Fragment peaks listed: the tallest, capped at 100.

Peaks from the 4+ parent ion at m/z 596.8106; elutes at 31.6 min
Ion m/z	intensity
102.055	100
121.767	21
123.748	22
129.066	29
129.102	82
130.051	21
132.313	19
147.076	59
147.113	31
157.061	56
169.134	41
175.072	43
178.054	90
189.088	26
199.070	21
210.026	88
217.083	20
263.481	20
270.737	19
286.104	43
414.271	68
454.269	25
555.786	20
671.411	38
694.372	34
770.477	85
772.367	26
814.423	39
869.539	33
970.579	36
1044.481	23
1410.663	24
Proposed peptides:
* SSEPVKEPSTDEQTVVEKPAVK, probability 90%
Calculated mass: 2383.2118 Da
Intensity explained: 63%
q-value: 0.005
Precursor neutral mass: 2383.213 Da
Assignments: y1+ +K (147.113); y4+ +PAV (414.271); y6+ +EK (671.411); y7+ +V (770.477); y8+ +V (869.539); y9+ +T (970.579); y15++ (814.423); y19+++ (694.372); b2+ +SS (175.072); y1-H2O+ (129.102); b2-H2O+ (157.061); b3-H2O+ (286.104); a2+ (147.076); ST internal (189.088); SE-H2O internal (199.070); SE internal (217.083); imm E (102.055)

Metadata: Peptides were produced with trypsin as the protease. Tandem mass spectra were obtained on Q Exactive by means of HCD fragmentation.